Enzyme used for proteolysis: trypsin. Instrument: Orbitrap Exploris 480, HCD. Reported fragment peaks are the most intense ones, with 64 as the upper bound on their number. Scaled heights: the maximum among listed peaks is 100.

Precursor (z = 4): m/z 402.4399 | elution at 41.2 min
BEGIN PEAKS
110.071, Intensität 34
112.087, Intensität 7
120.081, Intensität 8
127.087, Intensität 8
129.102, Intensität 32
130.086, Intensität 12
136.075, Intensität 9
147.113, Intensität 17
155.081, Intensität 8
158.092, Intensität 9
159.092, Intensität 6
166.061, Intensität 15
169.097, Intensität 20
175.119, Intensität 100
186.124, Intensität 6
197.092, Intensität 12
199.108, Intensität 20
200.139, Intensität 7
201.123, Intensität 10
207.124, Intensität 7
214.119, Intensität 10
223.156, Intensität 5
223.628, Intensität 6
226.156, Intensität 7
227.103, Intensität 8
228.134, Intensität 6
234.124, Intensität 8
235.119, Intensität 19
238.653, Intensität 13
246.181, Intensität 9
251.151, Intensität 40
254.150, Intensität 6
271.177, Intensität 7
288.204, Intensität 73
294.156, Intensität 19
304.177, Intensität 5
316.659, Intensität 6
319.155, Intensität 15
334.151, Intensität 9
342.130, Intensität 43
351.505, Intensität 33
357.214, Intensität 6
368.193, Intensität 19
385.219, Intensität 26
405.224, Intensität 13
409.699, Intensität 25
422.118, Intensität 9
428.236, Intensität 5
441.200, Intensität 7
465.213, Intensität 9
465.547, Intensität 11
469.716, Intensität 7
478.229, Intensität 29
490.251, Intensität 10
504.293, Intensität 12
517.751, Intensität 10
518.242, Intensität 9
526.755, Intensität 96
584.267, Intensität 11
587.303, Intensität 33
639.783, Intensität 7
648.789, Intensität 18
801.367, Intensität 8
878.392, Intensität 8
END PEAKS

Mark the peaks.
175.119	y1
223.628	y3^2
316.659	y5^2
409.699	y6^2
478.229	y7^2
319.155	y7^3
526.755	y8^2
351.505	y8^3
584.267	y9^2
648.789	y10^2
465.213	y11^3
214.119	b2
158.092	y1-NH3
428.236	y3-H2O
801.367	y6-NH3
469.716	y7-NH3^2
517.751	y8-H2O^2
518.242	y8-NH3^2
639.783	y10-H2O^2
197.092	b2-NH3
186.124	a2
199.108	internal PE-CO
207.124	internal PH-CO
227.103	internal PE
235.119	internal PH
342.130	internal PED
110.071	imm H
112.087	imm R-NH3
159.092	imm W
465.547	y11^3 isotope

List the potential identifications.
VNPEDPHWADRDR
Chance of being right: 0.99
Lower-ranked matches: none close

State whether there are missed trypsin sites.
1 missed: after R11.